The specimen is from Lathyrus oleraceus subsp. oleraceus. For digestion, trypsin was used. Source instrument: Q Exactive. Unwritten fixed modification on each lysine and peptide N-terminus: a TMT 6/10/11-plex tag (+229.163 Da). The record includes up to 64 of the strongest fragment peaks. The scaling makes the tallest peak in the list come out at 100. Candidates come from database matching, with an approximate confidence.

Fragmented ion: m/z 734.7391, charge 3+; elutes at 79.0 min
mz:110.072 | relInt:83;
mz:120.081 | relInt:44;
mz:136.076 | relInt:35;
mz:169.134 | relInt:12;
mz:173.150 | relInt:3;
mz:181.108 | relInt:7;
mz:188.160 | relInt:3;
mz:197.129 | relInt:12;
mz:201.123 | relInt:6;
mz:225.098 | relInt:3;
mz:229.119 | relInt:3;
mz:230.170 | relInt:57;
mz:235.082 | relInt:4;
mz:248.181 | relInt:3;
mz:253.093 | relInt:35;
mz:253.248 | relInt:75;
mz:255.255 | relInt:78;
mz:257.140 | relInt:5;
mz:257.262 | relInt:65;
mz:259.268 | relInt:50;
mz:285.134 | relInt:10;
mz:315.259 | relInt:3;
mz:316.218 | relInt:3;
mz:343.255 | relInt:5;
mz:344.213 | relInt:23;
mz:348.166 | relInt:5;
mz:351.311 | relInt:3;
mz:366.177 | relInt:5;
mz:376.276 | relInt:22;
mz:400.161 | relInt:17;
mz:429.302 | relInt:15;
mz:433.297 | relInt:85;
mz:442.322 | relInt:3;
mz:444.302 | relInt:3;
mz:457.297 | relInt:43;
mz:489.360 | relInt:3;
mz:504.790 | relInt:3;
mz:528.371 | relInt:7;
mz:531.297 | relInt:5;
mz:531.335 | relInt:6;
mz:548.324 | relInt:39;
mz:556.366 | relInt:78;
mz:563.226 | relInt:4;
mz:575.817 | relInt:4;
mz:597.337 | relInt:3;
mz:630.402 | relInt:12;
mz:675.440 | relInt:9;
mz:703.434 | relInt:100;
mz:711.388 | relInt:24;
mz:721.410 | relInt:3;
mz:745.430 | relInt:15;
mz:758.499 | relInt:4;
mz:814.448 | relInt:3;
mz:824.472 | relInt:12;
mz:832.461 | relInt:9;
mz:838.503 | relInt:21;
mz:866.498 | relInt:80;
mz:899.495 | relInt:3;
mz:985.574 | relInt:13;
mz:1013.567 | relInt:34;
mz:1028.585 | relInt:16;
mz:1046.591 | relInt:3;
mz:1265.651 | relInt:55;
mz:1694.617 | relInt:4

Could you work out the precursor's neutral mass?
2201.195 Da, the result of (m/z minus 1.00728) times 3.

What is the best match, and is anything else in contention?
{"NLVFYFHDILYN[+0.9840]GK": "99%"}

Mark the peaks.
703.434 (b4), 433.297 (y2), 110.072 (immonium H), 866.498 (b5), 556.366 (b3), 230.170 (cleaved tag), 1265.651 (b8), 120.081 (immonium F), 457.297 (b2), 548.324 (y3), 136.076 (immonium Y), 253.093 (HD internal), 1013.567 (b6), 711.388 (y4), 344.213 (b1), 376.276 (y1), 838.503 (a5), 400.161 (FHD internal), 429.302 (a2), 985.574 (a6), 824.472 (y5), 285.134 (FH internal), 675.440 (a4), 528.371 (a3), 201.123 (DI-CO internal), 366.177 (HDI internal), 257.140 (FH-CO internal), 531.297 (y3-NH3), 563.226 (YFHD internal), 575.817 (b7 2+), 316.218 (a1), 229.119 (DI internal), 225.098 (HD-CO internal)

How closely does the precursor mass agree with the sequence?
Calculated m/z 734.7382 implies an error of +1.3 ppm.

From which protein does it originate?
Disease resistance response protein 206 (PI206, P13240, Pisum sativum), residues 33 to 46 (shared; other genes: 1).

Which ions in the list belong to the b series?
b1, b2, b3, b4, b5, b6, b7 and b8.